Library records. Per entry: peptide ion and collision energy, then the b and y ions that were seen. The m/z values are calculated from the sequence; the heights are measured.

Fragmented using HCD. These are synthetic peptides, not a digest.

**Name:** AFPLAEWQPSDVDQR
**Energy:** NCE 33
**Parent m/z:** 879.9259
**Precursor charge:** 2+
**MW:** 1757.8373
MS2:
(175.119 : 6) = y1
(219.113 : 9) = b2
(303.178 : 69) = y2
(316.166 : 13) = b3
(408.696 : 1) = y7^2+
(418.204 : 5) = y3
(429.250 : 5) = b4
(500.287 : 6) = b5
(517.273 : 15) = y4
(565.765 : 1) = y9^2+
(629.329 : 7) = b6
(632.300 : 3) = y5
(665.805 : 1) = y11^2+
(719.332 : 4) = y6
(770.873 : 13) = y13^2+
(815.409 : 3) = b7
(816.385 : 100) = y7
(844.407 : 1) = y14^2+
(943.467 : 2) = b8
(944.443 : 18) = y8
(1130.522 : 29) = y9
(1259.565 : 18) = y10
(1330.602 : 17) = y11
(1443.686 : 4) = y12
(1540.739 : 5) = y13

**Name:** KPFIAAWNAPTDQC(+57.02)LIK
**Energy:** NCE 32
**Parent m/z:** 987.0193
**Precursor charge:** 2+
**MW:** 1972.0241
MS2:
(147.113 : 24) = y1
(226.155 : 35) = b2
(260.197 : 25) = y2
(373.223 : 32) = b3
(373.281 : 13) = y3
(464.756 : 2) = b8^2+
(486.307 : 44) = b4
(487.752 : 1) = y8^2+
(533.312 : 26) = y4
(548.801 : 1) = b10^2+
(557.345 : 37) = b5
(599.324 : 2) = b11^2+
(628.382 : 42) = b6
(656.838 : 6) = b12^2+
(661.370 : 43) = y5
(720.867 : 7) = b13^2+
(744.369 : 1) = y13^2+
(776.397 : 11) = y6
(800.882 : 12) = b14^2+
(814.461 : 29) = b7
(857.424 : 3) = b15^2+
(877.445 : 5) = y7
(913.967 : 1) = b16^2+
(922.972 : 3) = y16^2+
(928.504 : 21) = b8
(974.498 : 100) = y8
(999.541 : 56) = b9
(1045.535 : 40) = y9
(1096.594 : 2) = b10
(1159.578 : 42) = y10
(1197.641 : 5) = b11
(1312.668 : 14) = b12
(1345.657 : 39) = y11
(1416.694 : 32) = y12
(1440.727 : 9) = b13
(1487.731 : 34) = y13
(1600.815 : 16) = y14
(1713.842 : 5) = b15
(1747.884 : 7) = y15
(1826.926 : 2) = b16
(1844.936 : 5) = y16

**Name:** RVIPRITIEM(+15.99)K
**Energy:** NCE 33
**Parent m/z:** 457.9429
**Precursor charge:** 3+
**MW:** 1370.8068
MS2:
(147.113 : 22) = y1
(256.177 : 2) = b2
(294.148 : 7) = y2
(311.711 : 7) = b5^2+
(369.261 : 7) = b3
(418.777 : 11) = b7^2+
(475.319 : 20) = b8^2+
(539.840 : 100) = b9^2+
(613.358 : 5) = b10^2+

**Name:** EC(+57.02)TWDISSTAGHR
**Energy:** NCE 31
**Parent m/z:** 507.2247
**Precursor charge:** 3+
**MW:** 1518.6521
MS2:
(156.593 : 1) = y2^2+
(175.119 : 15) = y1
(185.103 : 3) = y3^2+
(220.622 : 5) = y4^2+
(271.146 : 11) = y5^2+
(290.081 : 13) = b2
(312.178 : 6) = y2
(314.662 : 10) = y6^2+
(358.178 : 18) = y7^2+
(369.199 : 38) = y3
(391.128 : 5) = b3
(414.720 : 13) = y8^2+
(440.236 : 44) = y4
(472.233 : 22) = y9^2+
(541.284 : 38) = y5
(565.273 : 14) = y10^2+
(615.797 : 12) = y11^2+
(628.316 : 57) = y6
(692.234 : 16) = b5
(695.812 : 1) = y12^2+
(715.348 : 100) = y7
(805.319 : 3) = b6
(828.432 : 21) = y8
(943.459 : 39) = y9
(1129.538 : 1) = y10

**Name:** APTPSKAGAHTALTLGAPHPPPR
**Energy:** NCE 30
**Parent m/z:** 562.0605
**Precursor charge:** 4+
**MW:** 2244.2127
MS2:
(169.097 : 29) = b2
(233.642 : 17) = y4^2+
(270.145 : 26) = b3
(272.172 : 5) = y2
(350.698 : 18) = y6^2+
(369.224 : 9) = y3
(414.727 : 8) = y8^2+
(459.743 : 6) = b10^2+
(466.277 : 88) = y4
(471.269 : 5) = y9^2+
(488.941 : 5) = y14^3+
(510.267 : 8) = b11^2+
(521.793 : 16) = y10^2+
(545.786 : 9) = b12^2+
(555.306 : 6) = y17^3+
(578.335 : 16) = y11^2+
(602.328 : 7) = b13^2+
(603.336 : 12) = y5
(613.854 : 17) = y12^2+
(627.015 : 8) = y19^3+
(653.362 : 24) = b7
(659.366 : 100) = y20^3+
(664.378 : 18) = y13^2+
(693.048 : 31) = y21^3+
(700.389 : 16) = y6
(737.904 : 11) = b16^2+
(773.423 : 14) = b17^2+
(828.448 : 12) = y8

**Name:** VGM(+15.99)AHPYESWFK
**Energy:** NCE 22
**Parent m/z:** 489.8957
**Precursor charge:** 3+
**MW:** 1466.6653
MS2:
(147.113 : 1) = y1
(157.097 : 3) = b2
(256.618 : 1) = b5^2+
(294.181 : 1) = y2
(304.133 : 1) = b3
(478.729 : 15) = y7^2+
(512.229 : 4) = b5
(547.259 : 2) = y8^2+
(567.293 : 1) = y4
(582.777 : 5) = y9^2+
(587.753 : 1) = b10^2+
(656.295 : 19) = y10^2+
(684.806 : 100) = y11^2+
(696.335 : 1) = y5
(859.398 : 1) = y6
(956.451 : 4) = y7
(1093.510 : 1) = y8

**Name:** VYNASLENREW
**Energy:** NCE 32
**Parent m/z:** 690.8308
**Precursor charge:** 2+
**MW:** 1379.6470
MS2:
(205.097 : 8) = y1
(263.139 : 39) = b2
(334.140 : 1) = y2
(377.182 : 37) = b3
(423.709 : 1) = y6^2+
(448.219 : 7) = b4
(490.241 : 9) = y3
(535.251 : 1) = b5
(604.284 : 40) = y4
(641.297 : 2) = y10^2+
(648.335 : 1) = b6
(733.326 : 52) = y5
(846.410 : 47) = y6
(933.442 : 100) = y7
(1004.480 : 54) = y8
(1047.522 : 3) = b9
(1118.522 : 78) = y9
(1176.564 : 3) = b10
(1281.586 : 10) = y10

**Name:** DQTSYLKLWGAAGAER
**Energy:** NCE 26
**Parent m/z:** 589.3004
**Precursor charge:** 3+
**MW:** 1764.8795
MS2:
(175.119 : 4) = y1
(244.093 : 42) = b2
(252.132 : 3) = y5^2+
(287.651 : 1) = y6^2+
(304.162 : 1) = y2
(316.162 : 1) = y7^2+
(345.140 : 9) = b3
(375.199 : 3) = y3
(409.201 : 4) = y8^2+
(432.220 : 24) = y4
(503.257 : 22) = y5
(529.791 : 13) = y10^2+
(568.293 : 2) = b9^2+
(574.294 : 11) = y6
(586.333 : 13) = y11^2+
(596.803 : 1) = b10^2+
(631.316 : 50) = y7
(632.322 : 13) = b11^2+
(667.864 : 16) = y12^2+
(708.320 : 4) = b6
(711.380 : 43) = y13^2+
(761.904 : 100) = y14^2+
(817.395 : 28) = y8
(930.479 : 20) = y9
(949.499 : 10) = b8
(1058.574 : 5) = y10

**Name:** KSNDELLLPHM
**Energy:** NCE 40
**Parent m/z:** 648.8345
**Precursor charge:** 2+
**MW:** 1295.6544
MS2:
(150.058 : 24) = y1
(216.134 : 5) = b2
(287.117 : 100) = y2
(330.177 : 4) = b3
(384.170 : 93) = y3
(445.204 : 8) = b4
(497.254 : 6) = y4
(574.247 : 8) = b5
(687.331 : 21) = b6
(800.415 : 27) = b7
(913.499 : 16) = b8